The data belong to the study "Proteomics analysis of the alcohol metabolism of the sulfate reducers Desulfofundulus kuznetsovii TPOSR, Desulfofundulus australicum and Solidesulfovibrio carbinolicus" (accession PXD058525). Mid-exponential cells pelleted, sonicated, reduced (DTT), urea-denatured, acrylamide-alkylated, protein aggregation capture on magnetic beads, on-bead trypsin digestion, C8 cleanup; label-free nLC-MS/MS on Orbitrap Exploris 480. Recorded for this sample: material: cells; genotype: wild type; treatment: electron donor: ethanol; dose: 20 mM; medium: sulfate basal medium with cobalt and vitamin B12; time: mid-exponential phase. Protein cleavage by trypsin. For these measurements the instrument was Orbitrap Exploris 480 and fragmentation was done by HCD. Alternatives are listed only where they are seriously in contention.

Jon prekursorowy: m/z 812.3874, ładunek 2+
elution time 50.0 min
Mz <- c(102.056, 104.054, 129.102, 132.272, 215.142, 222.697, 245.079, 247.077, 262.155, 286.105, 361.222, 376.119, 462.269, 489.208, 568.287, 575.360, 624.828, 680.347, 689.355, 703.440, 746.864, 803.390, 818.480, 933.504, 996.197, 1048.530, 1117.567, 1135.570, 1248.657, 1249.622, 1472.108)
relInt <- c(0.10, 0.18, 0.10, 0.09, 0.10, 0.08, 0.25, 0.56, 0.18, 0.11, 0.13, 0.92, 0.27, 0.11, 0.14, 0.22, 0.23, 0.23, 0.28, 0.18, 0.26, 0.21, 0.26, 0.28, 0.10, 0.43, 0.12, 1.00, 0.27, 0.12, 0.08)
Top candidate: MDELSDDDKLTVSR (0.99)
Monoisotopic mass: 1622.7458 Da
Cleavages seen: 12 of 13
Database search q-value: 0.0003
From protein: ATP synthase subunit beta (atpD, A0A4P6I4U9)
Peak assignments:
m/z 102.056: imm. E
m/z 104.054: imm. M
m/z 215.142: LT internal
m/z 245.079: DE internal
m/z 247.077: b2
m/z 262.155: y2
m/z 361.222: y3
m/z 376.119: b3
m/z 462.269: y4
m/z 489.208: b4
m/z 568.287: y10++
m/z 575.360: y5
m/z 624.828: y11++
m/z 680.347: y12-H2O++
m/z 689.355: y12++
m/z 703.440: y6
m/z 746.864: y13++
m/z 803.390: p-H2O++
m/z 818.480: y7
m/z 933.504: y8
m/z 1048.530: y9
m/z 1117.567: y10-H2O
m/z 1135.570: y10
m/z 1248.657: y11